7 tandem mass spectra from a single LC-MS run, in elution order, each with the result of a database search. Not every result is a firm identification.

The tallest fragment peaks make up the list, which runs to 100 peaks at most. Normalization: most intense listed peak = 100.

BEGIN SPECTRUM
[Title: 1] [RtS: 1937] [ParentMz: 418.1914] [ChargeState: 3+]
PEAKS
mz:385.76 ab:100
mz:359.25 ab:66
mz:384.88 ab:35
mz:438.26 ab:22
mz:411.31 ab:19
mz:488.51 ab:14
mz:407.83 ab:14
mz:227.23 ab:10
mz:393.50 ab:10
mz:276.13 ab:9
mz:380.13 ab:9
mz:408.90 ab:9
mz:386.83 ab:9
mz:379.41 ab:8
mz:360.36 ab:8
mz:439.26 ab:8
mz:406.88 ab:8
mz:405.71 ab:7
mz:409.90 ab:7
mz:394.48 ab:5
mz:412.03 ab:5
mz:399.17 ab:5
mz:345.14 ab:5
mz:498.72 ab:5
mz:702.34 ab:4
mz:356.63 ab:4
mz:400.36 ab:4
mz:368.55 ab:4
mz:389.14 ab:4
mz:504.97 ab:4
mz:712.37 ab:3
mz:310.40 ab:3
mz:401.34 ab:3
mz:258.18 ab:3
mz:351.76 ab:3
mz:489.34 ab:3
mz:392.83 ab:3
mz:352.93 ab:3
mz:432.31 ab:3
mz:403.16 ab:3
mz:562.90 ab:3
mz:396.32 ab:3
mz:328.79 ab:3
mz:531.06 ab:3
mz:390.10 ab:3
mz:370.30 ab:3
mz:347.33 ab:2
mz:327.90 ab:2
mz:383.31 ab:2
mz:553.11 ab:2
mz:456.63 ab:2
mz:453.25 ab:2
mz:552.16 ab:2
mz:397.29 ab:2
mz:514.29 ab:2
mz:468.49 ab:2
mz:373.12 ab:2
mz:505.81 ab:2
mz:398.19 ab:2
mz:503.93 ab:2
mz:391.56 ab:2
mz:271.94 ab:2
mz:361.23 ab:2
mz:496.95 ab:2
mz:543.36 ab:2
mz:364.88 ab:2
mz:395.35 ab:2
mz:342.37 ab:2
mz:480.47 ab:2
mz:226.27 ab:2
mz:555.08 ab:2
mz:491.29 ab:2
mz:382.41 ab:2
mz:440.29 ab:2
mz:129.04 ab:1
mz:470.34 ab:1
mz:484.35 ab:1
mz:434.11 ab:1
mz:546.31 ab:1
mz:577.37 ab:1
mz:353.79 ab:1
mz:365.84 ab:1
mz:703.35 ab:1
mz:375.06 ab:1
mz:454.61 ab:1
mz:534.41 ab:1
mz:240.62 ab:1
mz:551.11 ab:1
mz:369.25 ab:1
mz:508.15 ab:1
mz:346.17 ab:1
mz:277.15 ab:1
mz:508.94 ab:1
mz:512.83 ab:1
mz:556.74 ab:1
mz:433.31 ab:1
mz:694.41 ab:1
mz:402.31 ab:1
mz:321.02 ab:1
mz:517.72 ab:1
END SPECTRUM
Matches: unassigned
Measured neutral mass: 1251.552 Da

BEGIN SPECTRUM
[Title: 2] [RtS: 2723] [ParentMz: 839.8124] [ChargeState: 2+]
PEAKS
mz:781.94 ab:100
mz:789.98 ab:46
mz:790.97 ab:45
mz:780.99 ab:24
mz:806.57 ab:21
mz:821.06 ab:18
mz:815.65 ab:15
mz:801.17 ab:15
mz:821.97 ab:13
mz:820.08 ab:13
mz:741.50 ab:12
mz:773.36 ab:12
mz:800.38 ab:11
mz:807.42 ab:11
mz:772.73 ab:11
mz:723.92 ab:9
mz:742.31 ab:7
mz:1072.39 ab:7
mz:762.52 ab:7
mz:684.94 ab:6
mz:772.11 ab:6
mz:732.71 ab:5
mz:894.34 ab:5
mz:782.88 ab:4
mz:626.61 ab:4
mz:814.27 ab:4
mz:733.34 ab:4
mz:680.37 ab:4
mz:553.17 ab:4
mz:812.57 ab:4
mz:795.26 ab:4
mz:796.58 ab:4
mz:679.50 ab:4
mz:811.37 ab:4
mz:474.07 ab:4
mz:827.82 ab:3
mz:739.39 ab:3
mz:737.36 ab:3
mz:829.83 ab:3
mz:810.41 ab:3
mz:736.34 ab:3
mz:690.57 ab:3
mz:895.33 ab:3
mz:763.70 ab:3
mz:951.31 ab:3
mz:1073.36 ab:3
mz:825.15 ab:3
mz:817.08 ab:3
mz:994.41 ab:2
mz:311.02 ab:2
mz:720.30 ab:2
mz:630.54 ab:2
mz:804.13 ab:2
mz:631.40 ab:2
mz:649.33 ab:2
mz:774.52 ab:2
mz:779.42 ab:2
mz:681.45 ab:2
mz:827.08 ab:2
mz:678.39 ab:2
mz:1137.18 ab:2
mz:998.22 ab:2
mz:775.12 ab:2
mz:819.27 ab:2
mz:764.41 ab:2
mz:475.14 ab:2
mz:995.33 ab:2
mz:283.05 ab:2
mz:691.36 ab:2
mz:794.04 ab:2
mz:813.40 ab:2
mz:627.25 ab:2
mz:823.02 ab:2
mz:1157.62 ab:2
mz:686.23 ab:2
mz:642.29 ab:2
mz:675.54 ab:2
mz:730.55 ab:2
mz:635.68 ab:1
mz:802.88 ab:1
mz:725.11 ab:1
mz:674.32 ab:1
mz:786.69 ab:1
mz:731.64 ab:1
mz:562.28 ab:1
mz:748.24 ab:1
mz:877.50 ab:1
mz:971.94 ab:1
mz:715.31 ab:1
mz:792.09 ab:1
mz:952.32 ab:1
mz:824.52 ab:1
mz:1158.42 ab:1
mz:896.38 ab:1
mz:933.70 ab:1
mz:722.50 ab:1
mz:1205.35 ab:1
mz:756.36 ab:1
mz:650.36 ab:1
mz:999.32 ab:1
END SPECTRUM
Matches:
1) FYYS(+79.97)SGSSS(+79.97)PTHAK	low
2) FYYSS(+79.97)GSSS(+79.97)PTHAK	very low
Measured neutral mass: 1677.610 Da
Peaks accounted for, assuming the first:
553.17	y5
720.30	y6
894.34	y8
951.31	y9
684.94	y12^2+
311.02	b2
474.07	b3
796.58	y8-H3PO4
895.33	y8 iso1
952.32	y9 iso1

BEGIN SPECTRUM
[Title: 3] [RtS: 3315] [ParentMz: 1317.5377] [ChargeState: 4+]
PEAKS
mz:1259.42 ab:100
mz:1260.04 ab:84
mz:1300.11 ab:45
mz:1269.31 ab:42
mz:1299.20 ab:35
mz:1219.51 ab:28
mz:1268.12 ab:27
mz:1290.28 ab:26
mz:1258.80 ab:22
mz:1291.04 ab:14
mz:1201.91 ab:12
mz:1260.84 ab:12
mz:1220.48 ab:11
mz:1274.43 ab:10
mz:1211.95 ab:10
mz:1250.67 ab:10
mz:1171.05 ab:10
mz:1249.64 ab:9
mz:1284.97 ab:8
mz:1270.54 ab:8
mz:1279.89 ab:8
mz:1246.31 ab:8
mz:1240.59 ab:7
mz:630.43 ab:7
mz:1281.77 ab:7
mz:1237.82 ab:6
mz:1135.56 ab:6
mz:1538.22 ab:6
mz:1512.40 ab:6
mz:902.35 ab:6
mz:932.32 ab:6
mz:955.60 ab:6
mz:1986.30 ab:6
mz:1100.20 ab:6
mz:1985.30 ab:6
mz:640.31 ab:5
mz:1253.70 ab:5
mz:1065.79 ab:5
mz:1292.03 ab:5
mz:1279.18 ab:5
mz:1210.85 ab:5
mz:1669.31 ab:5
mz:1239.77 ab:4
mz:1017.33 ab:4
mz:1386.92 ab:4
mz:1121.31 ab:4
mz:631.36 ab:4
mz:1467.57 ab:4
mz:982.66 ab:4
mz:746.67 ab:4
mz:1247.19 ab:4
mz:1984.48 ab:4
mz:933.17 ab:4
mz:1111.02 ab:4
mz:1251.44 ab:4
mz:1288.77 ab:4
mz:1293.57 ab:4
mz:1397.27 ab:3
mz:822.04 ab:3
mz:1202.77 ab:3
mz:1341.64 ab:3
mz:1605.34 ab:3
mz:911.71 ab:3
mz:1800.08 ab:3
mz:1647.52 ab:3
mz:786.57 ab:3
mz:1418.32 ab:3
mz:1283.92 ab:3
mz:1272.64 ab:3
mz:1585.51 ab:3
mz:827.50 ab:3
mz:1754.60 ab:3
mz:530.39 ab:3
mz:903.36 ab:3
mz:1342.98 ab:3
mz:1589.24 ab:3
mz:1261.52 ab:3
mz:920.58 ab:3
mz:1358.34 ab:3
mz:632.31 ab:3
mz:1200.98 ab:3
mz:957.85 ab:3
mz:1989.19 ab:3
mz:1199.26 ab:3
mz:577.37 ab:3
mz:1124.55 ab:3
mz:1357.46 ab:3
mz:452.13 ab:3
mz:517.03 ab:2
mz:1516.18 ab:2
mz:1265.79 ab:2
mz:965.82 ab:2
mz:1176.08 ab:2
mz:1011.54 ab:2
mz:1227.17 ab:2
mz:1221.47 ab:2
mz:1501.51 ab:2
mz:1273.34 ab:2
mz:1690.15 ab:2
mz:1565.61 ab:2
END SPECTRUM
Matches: not identified
Measured neutral mass: 5266.122 Da

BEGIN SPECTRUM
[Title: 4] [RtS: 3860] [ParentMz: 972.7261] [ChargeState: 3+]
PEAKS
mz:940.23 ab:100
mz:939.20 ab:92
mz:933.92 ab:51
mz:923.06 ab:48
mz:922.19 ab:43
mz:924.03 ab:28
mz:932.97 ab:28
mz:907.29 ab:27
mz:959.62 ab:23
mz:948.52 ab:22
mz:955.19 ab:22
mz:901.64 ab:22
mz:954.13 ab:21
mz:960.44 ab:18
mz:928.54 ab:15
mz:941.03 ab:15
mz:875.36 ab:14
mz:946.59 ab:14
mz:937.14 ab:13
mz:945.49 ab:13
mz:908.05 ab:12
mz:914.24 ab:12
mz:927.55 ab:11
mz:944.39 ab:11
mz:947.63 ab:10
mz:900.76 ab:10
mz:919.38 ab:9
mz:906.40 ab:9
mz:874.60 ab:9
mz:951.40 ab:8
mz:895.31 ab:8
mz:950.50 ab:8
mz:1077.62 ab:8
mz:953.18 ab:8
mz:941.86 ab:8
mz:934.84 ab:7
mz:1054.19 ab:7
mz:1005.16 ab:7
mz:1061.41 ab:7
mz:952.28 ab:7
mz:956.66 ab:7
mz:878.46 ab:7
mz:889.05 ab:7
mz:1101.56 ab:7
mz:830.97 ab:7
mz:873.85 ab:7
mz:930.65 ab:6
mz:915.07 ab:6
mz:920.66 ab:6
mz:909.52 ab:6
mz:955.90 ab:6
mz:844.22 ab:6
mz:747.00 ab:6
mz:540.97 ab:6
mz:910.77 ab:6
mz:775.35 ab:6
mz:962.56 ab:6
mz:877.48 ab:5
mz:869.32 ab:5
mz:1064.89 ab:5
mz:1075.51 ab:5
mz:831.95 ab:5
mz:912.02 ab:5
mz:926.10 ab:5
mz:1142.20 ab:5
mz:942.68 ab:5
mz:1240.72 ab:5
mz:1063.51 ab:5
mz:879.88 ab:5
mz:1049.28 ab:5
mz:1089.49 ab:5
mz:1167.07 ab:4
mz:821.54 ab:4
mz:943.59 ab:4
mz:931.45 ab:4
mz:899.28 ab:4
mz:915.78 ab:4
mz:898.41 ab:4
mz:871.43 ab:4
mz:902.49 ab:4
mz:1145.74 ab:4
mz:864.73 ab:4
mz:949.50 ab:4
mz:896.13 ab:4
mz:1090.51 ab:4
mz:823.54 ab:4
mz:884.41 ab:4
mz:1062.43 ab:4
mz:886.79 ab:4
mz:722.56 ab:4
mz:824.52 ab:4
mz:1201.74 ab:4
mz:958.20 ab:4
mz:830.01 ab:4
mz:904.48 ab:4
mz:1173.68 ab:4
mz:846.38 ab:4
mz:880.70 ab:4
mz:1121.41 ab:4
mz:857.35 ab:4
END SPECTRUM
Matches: none found
Measured neutral mass: 2915.156 Da

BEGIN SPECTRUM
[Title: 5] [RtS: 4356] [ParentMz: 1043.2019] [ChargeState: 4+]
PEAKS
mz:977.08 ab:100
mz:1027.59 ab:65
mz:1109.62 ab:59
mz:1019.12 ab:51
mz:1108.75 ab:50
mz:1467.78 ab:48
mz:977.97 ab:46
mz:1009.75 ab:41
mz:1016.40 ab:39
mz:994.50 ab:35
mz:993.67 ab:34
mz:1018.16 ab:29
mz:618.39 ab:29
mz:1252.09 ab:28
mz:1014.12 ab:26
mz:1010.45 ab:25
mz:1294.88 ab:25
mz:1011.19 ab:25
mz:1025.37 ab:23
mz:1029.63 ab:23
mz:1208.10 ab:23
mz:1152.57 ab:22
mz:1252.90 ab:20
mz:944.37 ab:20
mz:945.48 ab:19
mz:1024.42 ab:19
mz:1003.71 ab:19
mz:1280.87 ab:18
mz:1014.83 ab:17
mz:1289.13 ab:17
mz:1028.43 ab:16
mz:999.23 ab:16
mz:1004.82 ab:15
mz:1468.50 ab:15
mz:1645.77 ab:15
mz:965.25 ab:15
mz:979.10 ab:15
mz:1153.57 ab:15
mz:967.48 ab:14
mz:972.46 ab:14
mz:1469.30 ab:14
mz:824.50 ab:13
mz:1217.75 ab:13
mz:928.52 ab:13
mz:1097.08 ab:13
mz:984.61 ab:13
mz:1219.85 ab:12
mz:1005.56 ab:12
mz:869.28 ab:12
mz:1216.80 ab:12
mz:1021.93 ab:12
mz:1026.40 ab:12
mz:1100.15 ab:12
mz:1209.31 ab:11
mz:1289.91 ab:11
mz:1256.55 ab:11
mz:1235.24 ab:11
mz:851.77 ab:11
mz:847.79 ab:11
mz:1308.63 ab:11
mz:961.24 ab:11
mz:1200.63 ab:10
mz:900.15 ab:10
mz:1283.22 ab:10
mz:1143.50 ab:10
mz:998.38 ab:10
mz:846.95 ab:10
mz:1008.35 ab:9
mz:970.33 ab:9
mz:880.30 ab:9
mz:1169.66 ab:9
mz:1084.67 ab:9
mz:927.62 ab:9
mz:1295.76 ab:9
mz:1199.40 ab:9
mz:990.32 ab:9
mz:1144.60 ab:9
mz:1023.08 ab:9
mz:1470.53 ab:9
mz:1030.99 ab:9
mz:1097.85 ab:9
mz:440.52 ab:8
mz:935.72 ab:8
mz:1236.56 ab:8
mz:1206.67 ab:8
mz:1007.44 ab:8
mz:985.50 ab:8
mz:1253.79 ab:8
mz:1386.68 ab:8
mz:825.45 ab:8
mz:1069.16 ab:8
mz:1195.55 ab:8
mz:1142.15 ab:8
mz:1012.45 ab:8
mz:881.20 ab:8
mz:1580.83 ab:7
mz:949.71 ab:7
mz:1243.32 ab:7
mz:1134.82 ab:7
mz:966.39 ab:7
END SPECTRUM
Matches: unassigned
Measured neutral mass: 4168.778 Da

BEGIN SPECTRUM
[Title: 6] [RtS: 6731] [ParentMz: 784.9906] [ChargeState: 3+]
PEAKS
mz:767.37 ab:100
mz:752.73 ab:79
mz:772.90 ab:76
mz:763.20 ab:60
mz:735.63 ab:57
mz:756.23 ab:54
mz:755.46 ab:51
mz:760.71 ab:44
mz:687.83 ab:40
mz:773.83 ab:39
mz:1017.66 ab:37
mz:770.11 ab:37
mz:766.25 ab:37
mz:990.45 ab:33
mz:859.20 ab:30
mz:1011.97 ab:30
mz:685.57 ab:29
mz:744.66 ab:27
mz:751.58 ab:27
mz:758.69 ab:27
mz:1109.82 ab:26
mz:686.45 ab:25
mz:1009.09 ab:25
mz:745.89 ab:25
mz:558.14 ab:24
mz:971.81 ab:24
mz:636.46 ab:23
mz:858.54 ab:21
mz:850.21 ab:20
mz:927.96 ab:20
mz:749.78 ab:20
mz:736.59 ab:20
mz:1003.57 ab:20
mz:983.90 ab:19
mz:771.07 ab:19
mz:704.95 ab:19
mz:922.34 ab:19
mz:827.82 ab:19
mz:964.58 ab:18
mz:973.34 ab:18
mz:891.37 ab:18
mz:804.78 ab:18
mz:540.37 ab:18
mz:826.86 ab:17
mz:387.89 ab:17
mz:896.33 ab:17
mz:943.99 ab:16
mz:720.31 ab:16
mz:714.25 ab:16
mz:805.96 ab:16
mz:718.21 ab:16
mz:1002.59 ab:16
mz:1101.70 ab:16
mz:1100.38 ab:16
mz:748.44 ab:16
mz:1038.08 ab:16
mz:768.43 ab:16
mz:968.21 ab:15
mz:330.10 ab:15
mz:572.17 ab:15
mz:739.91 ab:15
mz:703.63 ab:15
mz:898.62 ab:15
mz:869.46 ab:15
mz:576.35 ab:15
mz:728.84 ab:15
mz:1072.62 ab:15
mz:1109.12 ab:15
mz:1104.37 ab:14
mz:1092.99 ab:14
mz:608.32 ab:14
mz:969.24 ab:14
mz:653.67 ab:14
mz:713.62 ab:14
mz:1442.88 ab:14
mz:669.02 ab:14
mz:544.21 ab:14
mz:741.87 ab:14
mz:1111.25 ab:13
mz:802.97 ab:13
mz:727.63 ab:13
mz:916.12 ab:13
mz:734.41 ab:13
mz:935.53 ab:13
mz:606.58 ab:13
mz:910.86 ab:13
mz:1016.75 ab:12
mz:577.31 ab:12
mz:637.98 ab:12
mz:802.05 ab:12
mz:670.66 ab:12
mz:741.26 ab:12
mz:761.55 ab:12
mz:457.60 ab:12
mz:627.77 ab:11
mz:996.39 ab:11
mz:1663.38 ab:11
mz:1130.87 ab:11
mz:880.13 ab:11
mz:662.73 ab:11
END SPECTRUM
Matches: no confident match
Measured neutral mass: 2351.950 Da

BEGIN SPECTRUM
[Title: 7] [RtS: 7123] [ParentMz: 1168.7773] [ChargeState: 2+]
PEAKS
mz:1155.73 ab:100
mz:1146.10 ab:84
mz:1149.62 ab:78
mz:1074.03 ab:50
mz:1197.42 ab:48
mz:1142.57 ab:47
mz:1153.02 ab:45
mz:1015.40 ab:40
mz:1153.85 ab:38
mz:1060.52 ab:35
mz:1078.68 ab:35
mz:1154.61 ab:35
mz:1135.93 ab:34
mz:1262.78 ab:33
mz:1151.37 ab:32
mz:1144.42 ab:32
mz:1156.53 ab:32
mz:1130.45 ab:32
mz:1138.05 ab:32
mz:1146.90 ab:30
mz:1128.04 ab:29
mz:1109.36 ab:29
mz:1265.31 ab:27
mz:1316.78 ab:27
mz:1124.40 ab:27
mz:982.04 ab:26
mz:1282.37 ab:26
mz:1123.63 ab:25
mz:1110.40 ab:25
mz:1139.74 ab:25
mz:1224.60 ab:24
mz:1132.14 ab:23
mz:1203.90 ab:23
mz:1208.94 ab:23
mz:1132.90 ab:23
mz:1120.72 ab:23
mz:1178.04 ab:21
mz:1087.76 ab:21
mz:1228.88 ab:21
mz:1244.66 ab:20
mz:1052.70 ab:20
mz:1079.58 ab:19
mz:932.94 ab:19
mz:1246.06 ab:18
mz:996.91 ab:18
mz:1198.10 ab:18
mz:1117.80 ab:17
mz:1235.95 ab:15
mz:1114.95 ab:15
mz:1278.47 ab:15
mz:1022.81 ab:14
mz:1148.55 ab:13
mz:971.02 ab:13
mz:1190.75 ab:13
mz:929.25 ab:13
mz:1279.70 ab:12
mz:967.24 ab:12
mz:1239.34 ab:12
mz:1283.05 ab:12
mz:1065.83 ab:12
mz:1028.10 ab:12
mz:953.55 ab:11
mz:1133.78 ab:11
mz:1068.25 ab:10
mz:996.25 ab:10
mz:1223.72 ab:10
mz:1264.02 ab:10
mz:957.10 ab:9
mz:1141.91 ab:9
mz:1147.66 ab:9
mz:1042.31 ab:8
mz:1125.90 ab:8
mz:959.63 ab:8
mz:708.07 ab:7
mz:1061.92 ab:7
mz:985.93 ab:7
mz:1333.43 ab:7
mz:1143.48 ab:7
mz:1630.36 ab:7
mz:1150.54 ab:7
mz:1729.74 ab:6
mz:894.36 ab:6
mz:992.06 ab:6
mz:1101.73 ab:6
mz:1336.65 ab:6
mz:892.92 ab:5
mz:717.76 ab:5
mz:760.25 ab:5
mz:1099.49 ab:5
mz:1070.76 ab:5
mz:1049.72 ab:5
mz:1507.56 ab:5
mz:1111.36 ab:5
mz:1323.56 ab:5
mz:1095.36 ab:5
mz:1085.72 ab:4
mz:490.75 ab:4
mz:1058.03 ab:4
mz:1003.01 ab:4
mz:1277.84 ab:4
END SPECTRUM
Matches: no peptide assigned
Measured neutral mass: 2335.540 Da

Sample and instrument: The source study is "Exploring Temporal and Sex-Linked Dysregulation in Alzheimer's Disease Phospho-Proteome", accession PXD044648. Origin (species): Mus musculus. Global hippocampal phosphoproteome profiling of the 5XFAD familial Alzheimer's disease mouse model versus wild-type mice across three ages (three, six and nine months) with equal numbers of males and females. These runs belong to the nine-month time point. Hippocampus lysed in 2% SDS with protease/phosphatase inhibitors, FASP digestion with LysC/trypsin, C18 desalting, TiO2 phosphopeptide enrichment; 300 ng injected, randomized; NanoAcquity UPLC with Orbitrap Elite LC-MS/MS. The proteins underwent trypsin digestion. Instrument used: LTQ Orbitrap Elite. Fragmentation used: CID. Fragment tolerance: 0.5 m/z.